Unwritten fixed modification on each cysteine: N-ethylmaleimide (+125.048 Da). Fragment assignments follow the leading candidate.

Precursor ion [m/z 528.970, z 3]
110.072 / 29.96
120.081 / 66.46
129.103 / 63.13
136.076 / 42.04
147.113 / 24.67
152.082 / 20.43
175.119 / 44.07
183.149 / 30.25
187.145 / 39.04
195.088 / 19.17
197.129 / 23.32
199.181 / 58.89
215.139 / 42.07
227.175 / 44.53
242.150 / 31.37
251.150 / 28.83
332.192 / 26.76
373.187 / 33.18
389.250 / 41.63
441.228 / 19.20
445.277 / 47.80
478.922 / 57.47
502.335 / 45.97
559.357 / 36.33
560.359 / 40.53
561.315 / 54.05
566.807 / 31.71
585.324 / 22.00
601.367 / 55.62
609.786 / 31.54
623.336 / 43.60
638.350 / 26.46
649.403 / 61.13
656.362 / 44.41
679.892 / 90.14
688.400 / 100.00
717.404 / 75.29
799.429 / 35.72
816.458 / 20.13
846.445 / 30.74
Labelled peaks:
m/z 147.11: y1 +K
m/z 332.19: y3 +NA
m/z 445.28: y4 +L
m/z 601.37: y6 +GV
m/z 688.40: y7 +S
m/z 816.46: y8 +Q
m/z 215.14: b2 +IT
m/z 585.32: b5 +LQE
m/z 656.36: b6 +A
m/z 129.10: y1-18
m/z 799.43: y8-17
m/z 197.13: b2-18
m/z 638.35: b6-18
m/z 187.15: a2
Potential peptides:
- ITLQEALQSGVLNAK [high]
Modifications: none
Chemical formula: C69H121N19O23
Monoisotopic mass: 1583.8883 Da
Matched intensity: 34%
Bond coverage: 9 of 14
Protein match: Short stop, isoform H (shot, A1Z9J3)
Position in protein: 1717-1731
Precursor neutral mass: 1583.888 Da
Residues whose order the peaks leave open: I1-T2, L3-E5, G10-V11, N13-A14

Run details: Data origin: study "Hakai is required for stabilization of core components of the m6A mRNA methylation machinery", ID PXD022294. Source species: Drosophila melanogaster. The sample: strain: S2R+; material: cells; genotype: control knockdown (lacZ dsRNA). Peptides were generated by digestion with trypsin. Setup: Q Exactive Plus, HCD.